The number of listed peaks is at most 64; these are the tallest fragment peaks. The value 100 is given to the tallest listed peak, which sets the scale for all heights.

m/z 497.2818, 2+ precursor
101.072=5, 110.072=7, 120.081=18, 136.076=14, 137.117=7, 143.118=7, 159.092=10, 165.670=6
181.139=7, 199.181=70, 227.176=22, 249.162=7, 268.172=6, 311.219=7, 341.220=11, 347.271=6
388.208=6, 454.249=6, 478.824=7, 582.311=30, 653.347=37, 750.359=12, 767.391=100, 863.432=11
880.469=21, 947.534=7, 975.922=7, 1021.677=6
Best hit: ILNAGAWSR[Label:13C(6)] (confidence 99%)
Modifications: a heavy SILAC label on R9
Share of listed intensity explained: 72%
Bonds covered: 7 of 8
Order not fixed by the main ion series: G5-A6
Annotation: {"y1 +R[Label:13C(6)]": 181.139, "y2 +S": 268.172, "y3 +W": 454.249, "y5 +GA": 582.311, "y6 +A": 653.347, "y7 +N": 767.391, "y8 +L": 880.469, "b2 +IL": 227.176, "b3 +N": 341.220, "y7-NH3": 750.359, "a2": 199.181, "immonium W": 159.092}

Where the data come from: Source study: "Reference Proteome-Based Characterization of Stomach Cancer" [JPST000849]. The sample is from Homo sapiens. Recorded for this sample: strain: MKN-45; material: cells; health: stomach cancer; fraction: fraction 7. Cleaved with trypsin. MS/MS on Q Exactive, fragmentation by HCD.